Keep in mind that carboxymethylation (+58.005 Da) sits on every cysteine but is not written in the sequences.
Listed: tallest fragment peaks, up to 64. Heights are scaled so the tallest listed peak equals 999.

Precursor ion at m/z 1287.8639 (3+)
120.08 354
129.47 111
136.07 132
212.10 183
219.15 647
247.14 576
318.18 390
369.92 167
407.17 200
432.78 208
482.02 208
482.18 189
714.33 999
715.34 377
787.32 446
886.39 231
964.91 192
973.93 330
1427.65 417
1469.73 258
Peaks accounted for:
407.17	y3 +ACR
787.32	y7
886.39	y8 +V
1427.65	y15
714.33	y15++
247.14	b2 +FV
318.18	b3 +A
964.91	y20-NH3++
219.15	a2
120.08	immonium F
136.07	immonium Y
Sequences that fit:
* FVAYNEEEEEEDCSLAGPNSYPGSTGAAVGAHDACR (uncertain, 60%)

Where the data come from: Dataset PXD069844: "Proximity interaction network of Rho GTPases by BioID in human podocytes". This sample is of Homo sapiens origin. Conditions of this sample: material: immortalized podocytes, streptavidin pulldown; treatment: BioID bait Cdc42; genotype: wild type. The digesting enzyme was trypsin. The experiment used Orbitrap Fusion as its mass spectrometer.